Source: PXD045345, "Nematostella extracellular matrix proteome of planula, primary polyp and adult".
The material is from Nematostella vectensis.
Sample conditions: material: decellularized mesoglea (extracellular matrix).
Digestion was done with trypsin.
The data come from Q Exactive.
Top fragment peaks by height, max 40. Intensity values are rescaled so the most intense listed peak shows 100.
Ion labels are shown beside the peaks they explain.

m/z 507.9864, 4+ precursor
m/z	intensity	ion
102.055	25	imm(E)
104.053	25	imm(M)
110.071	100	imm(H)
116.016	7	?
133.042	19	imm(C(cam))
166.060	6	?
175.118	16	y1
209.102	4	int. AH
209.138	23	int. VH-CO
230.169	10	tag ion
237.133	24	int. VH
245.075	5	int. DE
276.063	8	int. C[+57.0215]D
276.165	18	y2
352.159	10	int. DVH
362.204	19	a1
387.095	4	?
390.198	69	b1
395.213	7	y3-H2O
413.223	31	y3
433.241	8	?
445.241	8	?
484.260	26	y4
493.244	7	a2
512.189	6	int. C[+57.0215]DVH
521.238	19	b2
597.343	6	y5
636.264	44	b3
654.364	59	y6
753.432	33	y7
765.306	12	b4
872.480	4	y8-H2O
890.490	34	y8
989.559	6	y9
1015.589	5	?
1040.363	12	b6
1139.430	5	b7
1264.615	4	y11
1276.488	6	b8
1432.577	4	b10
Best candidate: [+229.1629]-C[+57.0215]MDEC[+57.0215]DVHVGIAHTR
Match probability: 99%
PTMs: a TMT 6/10/11-plex tag on the N-terminus, carbamidomethylation on C1 and carbamidomethylation on C5 | Formula: C79[13C]4H134N25[15N]O27S3 | Monoisotopic mass: 2027.9178 Da | Explained intensity: 95% | Backbone bonds with an ion: 13 of 14 | From protein: glutamine--fructose-6-phosphate transaminase (isomerizing) (NEMVEDRAFT_v1g175439, A7SXV0) | Location: 73-87 | Taxon: Nematostella vectensis | Measured neutral mass: 2027.916 Da | Stretches of unproven order: C5-D6